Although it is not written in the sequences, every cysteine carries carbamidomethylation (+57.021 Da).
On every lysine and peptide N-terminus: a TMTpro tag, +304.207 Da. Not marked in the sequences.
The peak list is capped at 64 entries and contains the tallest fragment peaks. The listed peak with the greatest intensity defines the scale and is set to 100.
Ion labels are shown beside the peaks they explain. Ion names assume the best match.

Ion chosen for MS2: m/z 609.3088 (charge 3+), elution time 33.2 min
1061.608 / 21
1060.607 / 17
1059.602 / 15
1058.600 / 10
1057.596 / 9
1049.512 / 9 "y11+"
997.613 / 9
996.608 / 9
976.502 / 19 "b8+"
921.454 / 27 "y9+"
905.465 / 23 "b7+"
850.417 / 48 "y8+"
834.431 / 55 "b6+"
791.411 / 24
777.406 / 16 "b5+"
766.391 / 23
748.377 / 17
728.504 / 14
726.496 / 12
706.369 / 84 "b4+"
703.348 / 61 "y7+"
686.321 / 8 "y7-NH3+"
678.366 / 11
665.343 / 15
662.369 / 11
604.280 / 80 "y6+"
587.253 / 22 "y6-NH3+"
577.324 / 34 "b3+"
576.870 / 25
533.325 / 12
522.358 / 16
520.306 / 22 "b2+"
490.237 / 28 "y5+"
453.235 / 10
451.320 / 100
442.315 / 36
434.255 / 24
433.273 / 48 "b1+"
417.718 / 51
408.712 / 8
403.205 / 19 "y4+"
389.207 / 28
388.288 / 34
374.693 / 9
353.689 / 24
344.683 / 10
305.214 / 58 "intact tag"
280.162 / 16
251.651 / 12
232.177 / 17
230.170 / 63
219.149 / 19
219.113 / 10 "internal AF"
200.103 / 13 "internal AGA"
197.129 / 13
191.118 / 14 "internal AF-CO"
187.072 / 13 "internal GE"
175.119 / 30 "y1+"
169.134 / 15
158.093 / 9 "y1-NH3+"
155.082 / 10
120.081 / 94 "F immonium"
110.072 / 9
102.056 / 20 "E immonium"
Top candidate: QSGEAGAAFVNSGGNR - 0.99
Mods: only the fixed ones | Monoisotopic mass: 1824.9039 Da | Share of listed intensity explained: 53% | Cleavages seen: 13 of 15 | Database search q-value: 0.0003

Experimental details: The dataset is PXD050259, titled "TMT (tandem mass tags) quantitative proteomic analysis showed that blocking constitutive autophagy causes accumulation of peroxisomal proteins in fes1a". The sample comes from Arabidopsis thaliana. Recorded for this sample: material: seedlings; medium: MS solid medium. The peptides come from proteins digested with trypsin. Fragment spectra were generated by HCD and measured on Q Exactive HF.